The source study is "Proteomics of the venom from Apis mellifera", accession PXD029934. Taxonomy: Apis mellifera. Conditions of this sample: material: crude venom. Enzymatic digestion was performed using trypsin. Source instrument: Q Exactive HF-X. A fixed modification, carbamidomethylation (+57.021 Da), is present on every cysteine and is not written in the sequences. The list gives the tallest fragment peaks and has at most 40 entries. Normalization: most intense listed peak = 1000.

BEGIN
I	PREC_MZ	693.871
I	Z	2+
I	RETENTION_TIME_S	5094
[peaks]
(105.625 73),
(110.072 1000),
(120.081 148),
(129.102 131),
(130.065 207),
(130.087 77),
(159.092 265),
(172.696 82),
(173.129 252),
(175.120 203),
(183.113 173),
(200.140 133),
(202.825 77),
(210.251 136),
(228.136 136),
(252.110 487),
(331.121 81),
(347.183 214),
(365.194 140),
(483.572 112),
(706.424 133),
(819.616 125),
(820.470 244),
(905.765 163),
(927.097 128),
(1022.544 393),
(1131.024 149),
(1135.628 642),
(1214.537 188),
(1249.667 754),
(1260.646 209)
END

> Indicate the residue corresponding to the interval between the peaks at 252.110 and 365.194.
Between the peaks lies a gap of 113.084, matching leucine or isoleucine (L/I), for which the residue mass is 113.084.

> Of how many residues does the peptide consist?
Its length is 11 residues.

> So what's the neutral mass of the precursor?
Mass (neutral) 1385.727 Da, computed as (m/z − 1.00728) × 2.

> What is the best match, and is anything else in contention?
1. HNLW(+15.99)NASLFLR	0.90

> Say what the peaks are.
  110.072 imm(H)
  1249.667 y10
  1135.628 y9
  252.110 b2
  1022.544 y8
  159.092 imm(W)
  820.470 y7
  347.183 b3-H2O
  175.120 y1
  120.081 imm(F)
  365.194 b3
  228.136 NL internal
  200.140 NL-CO internal
  706.424 y6

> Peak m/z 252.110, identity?
The signal at m/z 252.110 is annotated b2: the first 2 residues (HN), charge 1+.

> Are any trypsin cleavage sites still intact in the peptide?
Missed cleavages: none.